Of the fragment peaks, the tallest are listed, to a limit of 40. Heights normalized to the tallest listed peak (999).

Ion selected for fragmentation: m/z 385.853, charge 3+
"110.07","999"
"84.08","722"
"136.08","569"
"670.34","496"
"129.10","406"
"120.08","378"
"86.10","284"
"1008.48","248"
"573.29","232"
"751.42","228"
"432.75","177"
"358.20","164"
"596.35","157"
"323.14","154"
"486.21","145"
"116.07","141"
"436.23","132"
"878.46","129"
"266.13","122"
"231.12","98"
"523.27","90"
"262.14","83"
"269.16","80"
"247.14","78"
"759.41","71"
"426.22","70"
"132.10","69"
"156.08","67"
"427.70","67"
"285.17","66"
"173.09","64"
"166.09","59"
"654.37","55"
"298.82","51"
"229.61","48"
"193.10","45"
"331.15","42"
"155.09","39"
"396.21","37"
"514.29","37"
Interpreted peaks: y1 166.09; y3 436.23; y4 573.29; y5 670.34; b2 266.13; b3 323.14; b4 486.21; immonium H 110.07; immonium F 120.08; immonium Y 136.08
Candidate: HQGYPHRNF 99%
Elemental formula: C52H70N18O13; Intensity explained: 46%; Protein: S-adenosylmethionine decarboxylase proenzyme (AMD1, P17707); Species: Homo sapiens; Residues the ladder does not order: H1-Q2, R7-N8

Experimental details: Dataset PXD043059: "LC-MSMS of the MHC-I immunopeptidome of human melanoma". The sample was prepared from Homo sapiens. Sample conditions: extract: MHC class I immunoprecipitated peptides. Undigested sample; no protease applied. What were the spectra measured on? orbitrap.